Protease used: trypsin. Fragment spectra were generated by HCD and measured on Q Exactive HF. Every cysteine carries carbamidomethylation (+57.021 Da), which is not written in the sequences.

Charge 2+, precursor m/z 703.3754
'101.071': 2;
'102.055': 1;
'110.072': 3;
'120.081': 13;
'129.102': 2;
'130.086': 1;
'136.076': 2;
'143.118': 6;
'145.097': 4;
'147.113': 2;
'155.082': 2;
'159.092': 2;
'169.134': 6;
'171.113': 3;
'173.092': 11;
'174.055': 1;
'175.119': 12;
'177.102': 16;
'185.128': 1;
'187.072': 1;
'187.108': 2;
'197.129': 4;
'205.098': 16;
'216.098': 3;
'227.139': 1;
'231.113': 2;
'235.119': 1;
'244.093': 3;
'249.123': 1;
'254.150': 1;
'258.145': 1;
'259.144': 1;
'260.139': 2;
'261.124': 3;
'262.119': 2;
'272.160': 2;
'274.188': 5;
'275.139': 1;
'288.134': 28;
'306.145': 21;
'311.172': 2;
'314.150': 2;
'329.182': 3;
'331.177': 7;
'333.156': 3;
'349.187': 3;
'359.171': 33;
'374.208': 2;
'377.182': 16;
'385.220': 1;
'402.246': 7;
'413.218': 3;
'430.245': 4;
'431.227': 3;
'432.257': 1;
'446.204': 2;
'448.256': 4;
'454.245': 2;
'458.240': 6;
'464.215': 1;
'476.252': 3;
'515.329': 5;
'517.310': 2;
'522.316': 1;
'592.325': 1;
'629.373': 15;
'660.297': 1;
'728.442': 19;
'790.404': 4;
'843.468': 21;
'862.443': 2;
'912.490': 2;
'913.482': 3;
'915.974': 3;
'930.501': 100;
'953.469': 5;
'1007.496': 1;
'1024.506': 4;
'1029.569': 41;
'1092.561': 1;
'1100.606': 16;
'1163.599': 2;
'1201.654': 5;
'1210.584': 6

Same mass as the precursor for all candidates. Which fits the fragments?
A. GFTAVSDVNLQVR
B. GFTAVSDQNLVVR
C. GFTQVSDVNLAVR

The peptide is GFTAVSDVNLQVR (A). Counting the matched b and y ions gives 15 for A, 12 for B and 6 for C.

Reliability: secure
Explained peaks: 175.12 -> y1; 274.19 -> y2; 402.25 -> y3; 515.33 -> y4; 629.37 -> y5; 728.44 -> y6; 843.47 -> y7; 930.50 -> y8; 1029.57 -> y9; 1100.61 -> y10; 1201.65 -> y11; 205.10 -> b2; 306.15 -> b3; 377.18 -> b4; 476.25 -> b5; 385.22 -> y3-NH3; 912.49 -> y8-H2O; 913.48 -> y8-NH3; 592.33 -> y11-H2O^2; 288.13 -> b3-H2O; 359.17 -> b4-H2O; 458.24 -> b5-H2O; 660.30 -> b7-H2O; 177.10 -> a2; 349.19 -> a4; 448.26 -> a5; 143.12 -> int. AV-CO; 145.10 -> int. TA-CO; 155.08 -> int. TA-H2O; 171.11 -> int. AV; 173.09 -> int. TA; 187.11 -> int. VS; 231.11 -> int. FT-H2O; 249.12 -> int. FT; 254.15 -> int. TAV-H2O; 258.15 -> int. AVS; 272.16 -> int. TAV; 101.07 -> immonium Q; 120.08 -> immonium F